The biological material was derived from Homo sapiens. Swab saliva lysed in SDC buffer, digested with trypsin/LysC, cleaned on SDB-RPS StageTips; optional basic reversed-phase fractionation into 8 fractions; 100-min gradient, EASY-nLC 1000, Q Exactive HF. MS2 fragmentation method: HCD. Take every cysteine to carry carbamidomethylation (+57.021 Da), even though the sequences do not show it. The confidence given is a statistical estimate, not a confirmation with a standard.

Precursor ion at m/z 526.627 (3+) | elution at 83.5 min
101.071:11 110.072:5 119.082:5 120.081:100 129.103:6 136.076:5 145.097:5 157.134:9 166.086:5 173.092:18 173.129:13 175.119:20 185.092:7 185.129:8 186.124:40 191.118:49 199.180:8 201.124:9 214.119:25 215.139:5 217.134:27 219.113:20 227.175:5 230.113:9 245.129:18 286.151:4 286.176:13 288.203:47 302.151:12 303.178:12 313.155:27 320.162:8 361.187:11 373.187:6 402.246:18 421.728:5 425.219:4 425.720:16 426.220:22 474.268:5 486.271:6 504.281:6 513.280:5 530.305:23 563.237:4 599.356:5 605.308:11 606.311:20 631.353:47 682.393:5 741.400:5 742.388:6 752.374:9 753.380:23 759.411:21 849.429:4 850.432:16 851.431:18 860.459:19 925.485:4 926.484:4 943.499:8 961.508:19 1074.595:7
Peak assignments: 175.119 -> y1; 303.178 -> y2; 402.246 -> y3; 530.305 -> y4; 631.353 -> y5; 759.411 -> y6; 860.459 -> y7; 961.508 -> y8; 1074.595 -> y9; 219.113 -> b2; 320.162 -> b3; 504.281 -> b5; 286.151 -> y2-17; 513.280 -> y4-17; 741.400 -> y6-18; 742.388 -> y6-17; 421.728 -> y7-18(2+); 943.499 -> y8-18; 302.151 -> b3-18; 373.187 -> b4-18; 486.271 -> b5-18; 599.356 -> b6-18; 191.118 -> a2; 145.097 -> internal-TA-28; 157.134 -> internal-AL-28; 173.092 -> internal-TA; 185.129 -> internal-AL; 199.180 -> internal-LL-28; 215.139 -> internal-LT; 227.175 -> internal-LL; 230.113 -> internal-TQ; 286.176 -> internal-TAL; 101.071 -> imm(Q); 120.081 -> imm(F)
Best hit: AFTALLTTQTQVQR
Match confidence: 0.99
Mods: none; Formula: C69H116N20O22; Bonds covered: 11 of 13; Taxon: Homo sapiens; Order taken from the database: A1-F2, A4-L5